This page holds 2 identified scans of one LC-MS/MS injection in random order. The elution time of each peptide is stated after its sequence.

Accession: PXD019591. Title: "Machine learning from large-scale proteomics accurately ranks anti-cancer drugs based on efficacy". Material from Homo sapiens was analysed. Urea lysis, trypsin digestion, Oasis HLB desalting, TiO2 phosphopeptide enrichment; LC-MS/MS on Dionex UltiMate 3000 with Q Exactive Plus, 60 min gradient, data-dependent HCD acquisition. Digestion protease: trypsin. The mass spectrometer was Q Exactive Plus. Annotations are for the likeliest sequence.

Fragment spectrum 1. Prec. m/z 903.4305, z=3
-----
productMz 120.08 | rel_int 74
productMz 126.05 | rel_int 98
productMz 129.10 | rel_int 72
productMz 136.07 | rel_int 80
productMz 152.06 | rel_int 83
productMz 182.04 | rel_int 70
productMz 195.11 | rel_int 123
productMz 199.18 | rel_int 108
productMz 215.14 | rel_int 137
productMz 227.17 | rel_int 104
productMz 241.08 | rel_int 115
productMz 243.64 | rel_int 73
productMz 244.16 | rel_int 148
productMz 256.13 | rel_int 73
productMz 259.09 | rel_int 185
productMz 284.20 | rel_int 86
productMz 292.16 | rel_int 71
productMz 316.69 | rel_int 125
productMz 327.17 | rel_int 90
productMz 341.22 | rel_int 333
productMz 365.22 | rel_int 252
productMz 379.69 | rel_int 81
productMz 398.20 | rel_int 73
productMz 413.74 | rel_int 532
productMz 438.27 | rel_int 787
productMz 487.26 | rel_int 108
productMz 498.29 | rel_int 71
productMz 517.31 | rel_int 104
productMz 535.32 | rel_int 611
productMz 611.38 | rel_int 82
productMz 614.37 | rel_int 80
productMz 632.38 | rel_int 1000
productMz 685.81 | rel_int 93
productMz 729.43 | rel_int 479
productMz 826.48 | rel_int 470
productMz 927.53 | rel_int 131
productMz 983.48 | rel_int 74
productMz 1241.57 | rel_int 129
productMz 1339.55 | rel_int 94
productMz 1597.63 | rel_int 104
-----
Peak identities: {"y2 +PK": 244.16, "y3 +P": 341.22, "y4 +P": 438.27, "y5 +P": 535.32, "y6 +P": 632.38, "y6++": 316.69, "y7 +P": 729.43, "y7++": 365.22, "y8 +P": 826.48, "y8++": 413.74, "y9 +T": 927.53, "b2 +LL": 227.17, "b3 +G": 284.20, "b5 +VD": 498.29, "b6 +L": 611.38, "b12": 1339.55, "b14 +EE": 1597.63, "y1-H2O": 129.10, "b10-H3PO4": 983.48, "a2": 199.18, "int. PP": 195.11, "int. EE-H2O": 241.08, "int. EE": 259.09, "int. PPP": 292.16}
What it could be: {"LLGVDLGS(+79.97)MDEEEEIATPPPPPPPK": "99%"}
RT: 66.9 min

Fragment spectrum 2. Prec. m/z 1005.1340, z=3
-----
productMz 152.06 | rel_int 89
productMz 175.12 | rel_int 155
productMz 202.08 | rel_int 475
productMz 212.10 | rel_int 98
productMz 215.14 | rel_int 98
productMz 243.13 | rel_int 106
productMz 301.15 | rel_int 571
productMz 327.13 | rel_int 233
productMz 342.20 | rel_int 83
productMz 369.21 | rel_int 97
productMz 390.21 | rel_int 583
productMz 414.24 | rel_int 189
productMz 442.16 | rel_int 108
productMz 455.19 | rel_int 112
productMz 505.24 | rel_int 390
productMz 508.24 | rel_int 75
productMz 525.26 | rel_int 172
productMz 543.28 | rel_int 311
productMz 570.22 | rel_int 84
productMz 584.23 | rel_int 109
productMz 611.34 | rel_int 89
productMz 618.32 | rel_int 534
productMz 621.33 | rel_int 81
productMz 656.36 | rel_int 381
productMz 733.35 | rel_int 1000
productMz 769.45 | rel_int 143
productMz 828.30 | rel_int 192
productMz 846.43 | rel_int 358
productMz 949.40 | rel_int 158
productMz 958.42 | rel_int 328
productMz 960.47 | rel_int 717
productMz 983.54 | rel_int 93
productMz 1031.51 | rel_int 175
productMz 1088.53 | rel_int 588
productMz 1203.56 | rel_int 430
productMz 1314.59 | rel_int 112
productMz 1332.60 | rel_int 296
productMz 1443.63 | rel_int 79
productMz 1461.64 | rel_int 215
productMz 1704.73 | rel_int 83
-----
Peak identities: {"y1 +R": 175.12, "y3 +SQ": 390.21, "y4 +D": 505.24, "y5 +L": 618.32, "y6 +D": 733.35, "y7 +I": 846.43, "y8 +N": 960.47, "y9 +A": 1031.51, "y10 +G": 1088.53, "y11 +D": 1203.56, "y12 +E": 1332.60, "y13 +E": 1461.64, "y15 +DQ": 1704.73, "y17++ +PN": 958.42, "b2 +SN": 202.08, "b3 +V": 301.15, "b4 +I": 414.24, "b5 +E": 543.28, "b6 +L": 656.36, "b7 +L": 769.45, "b9 +DV": 983.54, "y12-H2O": 1314.59, "y13-H2O": 1443.63, "y17-H2O++": 949.40, "b5-H2O": 525.26, "int. PN": 212.10, "int. IE-CO": 215.14, "int. IE": 243.13, "int. DPN": 327.13, "int. VIE": 342.20, "int. DPND": 442.16, "int. PNDQ": 455.19, "int. PNDQE": 584.23}
What it could be: {"SNVIELLDVDPNDQEEDGANIDLDSQR": "99%"}
RT: 65.0 min